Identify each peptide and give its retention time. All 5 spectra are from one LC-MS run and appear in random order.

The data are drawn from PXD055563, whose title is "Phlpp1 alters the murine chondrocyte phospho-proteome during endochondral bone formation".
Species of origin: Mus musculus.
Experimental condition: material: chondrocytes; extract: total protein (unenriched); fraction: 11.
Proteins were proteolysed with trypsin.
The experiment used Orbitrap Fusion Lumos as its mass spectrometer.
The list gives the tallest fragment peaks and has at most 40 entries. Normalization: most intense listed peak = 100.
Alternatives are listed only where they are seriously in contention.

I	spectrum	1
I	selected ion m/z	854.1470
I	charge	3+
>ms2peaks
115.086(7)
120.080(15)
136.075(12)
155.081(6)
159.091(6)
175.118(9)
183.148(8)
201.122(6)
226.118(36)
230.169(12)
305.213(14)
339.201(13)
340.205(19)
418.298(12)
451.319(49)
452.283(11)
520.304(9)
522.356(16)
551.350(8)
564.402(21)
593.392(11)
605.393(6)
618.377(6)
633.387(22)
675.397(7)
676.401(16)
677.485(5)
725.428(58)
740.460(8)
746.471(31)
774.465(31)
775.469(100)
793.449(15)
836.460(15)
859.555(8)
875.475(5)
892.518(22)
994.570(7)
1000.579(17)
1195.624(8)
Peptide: [+304.2071]-FVQNVTSDLQLAAEFAAK[+304.2071] (confidence 99%)
Ions assigned: [(451.319, "y1"), (892.518, "b5"), (522.356, "y2"), (120.080, "immonium F"), (793.449, "b4"), (305.213, "intact tag"), (593.392, "y3"), (452.283, "b1"), (740.460, "y4"), (1195.624, "b8"), (551.350, "b2")]
tR = 128.3 min

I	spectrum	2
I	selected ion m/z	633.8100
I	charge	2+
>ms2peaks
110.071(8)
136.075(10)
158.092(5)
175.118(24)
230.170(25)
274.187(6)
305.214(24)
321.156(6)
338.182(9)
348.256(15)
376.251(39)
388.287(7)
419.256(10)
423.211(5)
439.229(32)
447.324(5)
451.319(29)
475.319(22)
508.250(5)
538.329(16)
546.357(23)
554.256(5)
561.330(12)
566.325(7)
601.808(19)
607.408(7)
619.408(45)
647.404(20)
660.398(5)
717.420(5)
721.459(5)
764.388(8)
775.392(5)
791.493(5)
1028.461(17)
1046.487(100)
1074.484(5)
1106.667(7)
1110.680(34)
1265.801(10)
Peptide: [+304.2071]-NFM[+15.9949]DTYR (confidence 99%)
Ions assigned: [(439.229, "y3"), (305.214, "intact tag"), (175.118, "y1"), (601.808, "p-64^2"), (538.329, "a2"), (419.256, "b1"), (136.075, "immonium Y"), (338.182, "y2"), (764.388, "b4-64"), (566.325, "b2"), (321.156, "y2-17"), (158.092, "y1-17"), (1074.484, "b6-18"), (554.256, "y4")]
Likely also present: [+304.2071]-AVATPAK[+304.2071] (2+, m/z 633.41): y1 451.319, b2 475.319, b3 546.357, y3 619.408, b4 647.404, y5 791.493
tR = 49.0 min

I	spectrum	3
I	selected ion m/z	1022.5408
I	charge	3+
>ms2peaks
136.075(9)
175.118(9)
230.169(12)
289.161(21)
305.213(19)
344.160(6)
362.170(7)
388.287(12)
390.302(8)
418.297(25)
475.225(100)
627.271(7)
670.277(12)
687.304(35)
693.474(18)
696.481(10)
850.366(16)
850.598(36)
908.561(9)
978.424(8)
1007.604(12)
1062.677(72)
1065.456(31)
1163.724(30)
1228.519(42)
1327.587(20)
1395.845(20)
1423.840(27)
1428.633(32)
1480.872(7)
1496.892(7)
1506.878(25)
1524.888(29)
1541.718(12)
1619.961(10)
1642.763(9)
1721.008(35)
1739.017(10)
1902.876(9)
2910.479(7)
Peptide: [+304.2071]-LK[+304.2071]PDTPYTITVYSQYPDGEGGR (confidence 99%)
Ions assigned: [(475.225, "y5"), (1062.677, "b4"), (1228.519, "y11"), (850.598, "b2"), (1721.008, "b10-18"), (687.304, "y7"), (1428.633, "y13"), (1065.456, "y10"), (1163.724, "b5"), (1524.888, "b8"), (1423.840, "b7"), (418.297, "b1"), (1506.878, "b8-18"), (289.161, "y3"), (1395.845, "a7"), (1327.587, "y12"), (305.213, "intact tag"), (850.366, "y8"), (670.277, "y7-17"), (1541.718, "y14"), (1739.017, "b10"), (1619.961, "b9-18"), (175.118, "y1"), (136.075, "immonium Y"), (1642.763, "y15"), (1902.876, "y17"), (978.424, "y9"), (390.302, "a1"), (1496.892, "a8"), (362.170, "int(TPY)"), (344.160, "y7^2")]
tR = 85.6 min

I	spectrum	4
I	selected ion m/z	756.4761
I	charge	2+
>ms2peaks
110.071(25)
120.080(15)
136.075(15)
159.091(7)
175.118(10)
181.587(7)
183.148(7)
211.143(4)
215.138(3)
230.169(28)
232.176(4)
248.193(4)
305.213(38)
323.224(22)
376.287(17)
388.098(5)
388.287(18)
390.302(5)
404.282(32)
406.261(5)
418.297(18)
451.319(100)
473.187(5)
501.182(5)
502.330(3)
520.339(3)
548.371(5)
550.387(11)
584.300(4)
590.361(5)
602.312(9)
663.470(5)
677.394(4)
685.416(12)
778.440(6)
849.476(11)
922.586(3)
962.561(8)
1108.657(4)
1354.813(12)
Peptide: [+304.2071]-VWSTALVK[+304.2071] (confidence 99%)
Ions assigned: [(451.319, "y1"), (305.213, "intact tag"), (404.282, "b1"), (376.287, "a1"), (849.476, "b5"), (550.387, "y2"), (962.561, "b6"), (159.091, "immonium W"), (778.440, "b4"), (663.470, "y3"), (590.361, "b2"), (677.394, "b3"), (1108.657, "y7"), (922.586, "y6")]
tR = 94.4 min

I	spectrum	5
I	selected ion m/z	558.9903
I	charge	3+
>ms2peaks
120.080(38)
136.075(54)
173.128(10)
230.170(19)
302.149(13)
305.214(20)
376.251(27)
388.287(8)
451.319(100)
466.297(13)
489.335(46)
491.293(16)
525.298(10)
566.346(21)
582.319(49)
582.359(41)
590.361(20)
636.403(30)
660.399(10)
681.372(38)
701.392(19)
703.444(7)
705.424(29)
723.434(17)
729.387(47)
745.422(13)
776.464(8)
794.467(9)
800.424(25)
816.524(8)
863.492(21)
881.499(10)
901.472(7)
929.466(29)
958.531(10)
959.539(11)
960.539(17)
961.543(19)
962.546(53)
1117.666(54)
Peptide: [+304.2071]-AIFSASIDDK[+304.2071] (confidence 99%)
Ions assigned: [(451.319, "y1"), (489.335, "b2"), (681.372, "y3"), (120.080, "immonium F"), (636.403, "b3"), (705.424, "b4-18"), (376.251, "b1"), (863.492, "b6-18"), (566.346, "y2"), (305.214, "intact tag"), (723.434, "b4"), (881.499, "b6"), (794.467, "b5"), (776.464, "b5-18")]
tR = 87.4 min